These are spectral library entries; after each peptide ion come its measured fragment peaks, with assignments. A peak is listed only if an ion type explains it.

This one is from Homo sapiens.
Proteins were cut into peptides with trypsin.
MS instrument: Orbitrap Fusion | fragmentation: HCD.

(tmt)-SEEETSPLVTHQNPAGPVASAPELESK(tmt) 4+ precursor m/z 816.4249
  155.080:96 internal-GP
  169.133:258 internal-PV-CO
  197.128:112 internal-PV
  199.107:303 internal-PE-CO
  226.118:100 internal-PAG
  227.102:599 internal-PE
  230.169:882 tag ion
  376.275:455 y1
  463.306:683 y2
  466.267:277 y6++
  574.335:92 y3-H2O
  592.348:540 y3
  704.328:109 b4
  705.437:508 y4
  720.362:79 b11++
  834.473:200 y5
  841.413:884 b13++
  889.940:79 b14++
  892.407:240 b6
  925.463:353 b15++
  931.528:999 y6
  945.459:89 b16-NH3++
  953.969:803 b16++
  1052.024:105 b18++
  1102.545:144 b8
  1201.612:221 b9
  1302.656:127 b10
Certainty: 99%

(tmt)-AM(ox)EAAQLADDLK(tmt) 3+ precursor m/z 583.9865
  230.170:999 tag ion
  301.207:65 b1
  376.275:956 y1
  448.241:79 b2
  489.359:476 y2
  577.282:348 b3
  604.390:196 y3
  648.323:367 b4
  783.421:167 b6-CH4SO
  790.449:273 y5
  819.417:88 a6
  847.417:394 b6
  903.527:67 y6
Certainty: 99%